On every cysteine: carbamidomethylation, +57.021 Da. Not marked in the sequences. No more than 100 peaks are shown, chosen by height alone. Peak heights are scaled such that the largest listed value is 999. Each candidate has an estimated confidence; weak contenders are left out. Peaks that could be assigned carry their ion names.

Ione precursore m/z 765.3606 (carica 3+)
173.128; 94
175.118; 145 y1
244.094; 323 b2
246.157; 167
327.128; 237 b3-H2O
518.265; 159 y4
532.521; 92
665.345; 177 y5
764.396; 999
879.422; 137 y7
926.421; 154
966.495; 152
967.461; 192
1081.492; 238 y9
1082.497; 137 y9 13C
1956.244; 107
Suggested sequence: DQTVVNENANKDSDVFNTQR
Conf.: highly likely, 90%
Also possible: none
PTMs: none; Bond coverage: 6 of 19; Source protein: Anaerobic ribonucleoside-triphosphate reductase (nrdD, A0A0H2ZR20); Position in protein: 125-144; Species: Streptococcus pneumoniae

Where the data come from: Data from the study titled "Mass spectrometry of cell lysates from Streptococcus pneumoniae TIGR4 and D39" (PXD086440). Species listed for the study: Streptococcus pneumoniae TIGR4 and Streptococcus pneumoniae D39. Sample details: strain: TIGR4; genotype: wild type; material: cell lysate; extract: size-exclusion fractions 4-5, >10 kDa, SDS-PAGE band. Protease: trypsin. Acquired on Q Exactive HF.